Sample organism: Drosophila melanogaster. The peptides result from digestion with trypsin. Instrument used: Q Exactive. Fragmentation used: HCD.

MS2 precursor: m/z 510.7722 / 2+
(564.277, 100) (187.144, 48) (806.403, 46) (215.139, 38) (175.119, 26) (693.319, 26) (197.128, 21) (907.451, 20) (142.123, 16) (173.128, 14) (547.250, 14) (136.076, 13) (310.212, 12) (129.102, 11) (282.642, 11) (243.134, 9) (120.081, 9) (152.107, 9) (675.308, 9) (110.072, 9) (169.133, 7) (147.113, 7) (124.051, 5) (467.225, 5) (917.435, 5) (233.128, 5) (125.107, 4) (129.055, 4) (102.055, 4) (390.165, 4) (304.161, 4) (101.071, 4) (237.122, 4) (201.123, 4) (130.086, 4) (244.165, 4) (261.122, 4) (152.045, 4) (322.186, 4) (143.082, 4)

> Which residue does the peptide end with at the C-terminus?
Arginine, written R.

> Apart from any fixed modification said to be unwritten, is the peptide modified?
No modifications to list.

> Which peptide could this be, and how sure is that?
LTLEPYER
Match confidence: almost certain, 99%

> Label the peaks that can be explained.
564.277 is y4+ | 187.144 is a2+ | 806.403 is y6+ | 215.139 is b2+ | 175.119 is y1+ | 693.319 is y5+ | 197.128 is b2-H2O+ | 907.451 is y7+ | 547.250 is y4-NH3+ | 136.076 is imm Y | 310.212 is b3-H2O+ | 282.642 is y4++ | 243.134 is internal LE | 675.308 is y5-H2O+ | 467.225 is y3+ | 233.128 is internal PY-CO | 102.055 is imm E | 390.165 is internal EPY | 304.161 is y2+ | 261.122 is internal PY

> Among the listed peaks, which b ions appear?
b2.

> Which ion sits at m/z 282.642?
m/z 282.642 represents y4++, namely the last 4 residues (PYER), charge 2+.

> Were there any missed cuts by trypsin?
No.